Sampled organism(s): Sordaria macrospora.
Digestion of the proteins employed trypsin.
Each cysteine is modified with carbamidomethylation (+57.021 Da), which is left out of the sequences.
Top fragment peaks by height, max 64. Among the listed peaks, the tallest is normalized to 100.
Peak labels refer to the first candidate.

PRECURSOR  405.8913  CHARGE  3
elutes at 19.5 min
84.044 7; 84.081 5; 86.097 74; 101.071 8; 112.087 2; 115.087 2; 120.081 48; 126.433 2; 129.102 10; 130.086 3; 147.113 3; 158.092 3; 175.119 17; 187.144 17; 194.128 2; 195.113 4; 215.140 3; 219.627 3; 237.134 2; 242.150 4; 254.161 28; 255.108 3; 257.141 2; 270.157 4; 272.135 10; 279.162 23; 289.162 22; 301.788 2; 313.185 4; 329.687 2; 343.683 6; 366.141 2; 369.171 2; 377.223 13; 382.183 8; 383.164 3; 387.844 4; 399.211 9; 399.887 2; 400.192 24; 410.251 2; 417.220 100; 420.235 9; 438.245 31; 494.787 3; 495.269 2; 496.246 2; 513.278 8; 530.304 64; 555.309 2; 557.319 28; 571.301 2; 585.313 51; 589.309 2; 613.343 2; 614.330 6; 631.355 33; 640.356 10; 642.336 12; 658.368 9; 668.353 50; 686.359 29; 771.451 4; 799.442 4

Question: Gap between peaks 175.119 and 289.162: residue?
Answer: The separation is 114.043, consistent with asparagine (N) at residue mass 114.043.

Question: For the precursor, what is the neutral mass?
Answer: 1214.652 Da, found by subtracting 1.00728 from the m/z and multiplying the difference by 3.

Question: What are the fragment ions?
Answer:
175.119  y(1)
289.162  y(2)
417.220  y(3)
530.304  y(4)
631.355  y(5)
254.161  b(2)
438.245  b(4)
219.627  b(4)^2
585.313  b(5)
686.359  b(6)
343.683  b(6)^2
799.442  b(7)
158.092  y(1)-NH3
272.135  y(2)-NH3
399.211  y(3)-H2O
400.192  y(3)-NH3
513.278  y(4)-NH3
257.141  y(4)-NH3^2
613.343  y(5)-H2O
614.330  y(5)-NH3
237.134  b(2)-NH3
420.235  b(4)-H2O
668.353  b(6)-H2O
410.251  a(4)
557.319  a(5)
658.368  a(6)
771.451  a(7)
399.887  parent-H2O^3
187.144  internal TL-CO
215.140  internal TL
242.150  internal LQ
84.044  Imm-Q-NH3
86.097  Imm-L/I
101.071  Imm-Q
112.087  Imm-R-NH3
120.081  Imm-F

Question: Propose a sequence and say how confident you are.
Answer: PRPSFTLQNR (99%)

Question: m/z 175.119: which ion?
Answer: That peak, m/z 175.119, is y(1): the last residue (R), charge 1+.

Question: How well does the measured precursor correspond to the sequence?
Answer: Calculation gives m/z 405.8913, hence an error of +0.1 ppm.

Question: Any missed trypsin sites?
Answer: No.

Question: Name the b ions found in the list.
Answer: b2, b4, b5, b6 and b7.